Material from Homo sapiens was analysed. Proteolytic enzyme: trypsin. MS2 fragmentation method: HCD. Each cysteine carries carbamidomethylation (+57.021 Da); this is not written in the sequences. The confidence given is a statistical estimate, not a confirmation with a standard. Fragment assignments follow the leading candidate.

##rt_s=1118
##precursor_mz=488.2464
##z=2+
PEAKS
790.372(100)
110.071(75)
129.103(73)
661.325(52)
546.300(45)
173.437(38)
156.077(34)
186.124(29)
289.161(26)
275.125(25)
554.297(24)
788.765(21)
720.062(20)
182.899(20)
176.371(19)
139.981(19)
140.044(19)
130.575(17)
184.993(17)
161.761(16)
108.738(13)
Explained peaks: 289.161 -> y2 +NR; 546.300 -> y4 +KE; 661.325 -> y5 +D; 790.372 -> y6 +E; 186.124 -> b2 +GK
Sequences that fit: {"GKEDKENR": "99%"}
Theoretical neutral mass: 974.4781 Da
Protein: E3 ubiquitin-protein ligase HUWE1 (HUWE1, Q7Z6Z7)
Position in protein: 2708-2715
Measured neutral mass: 974.478 Da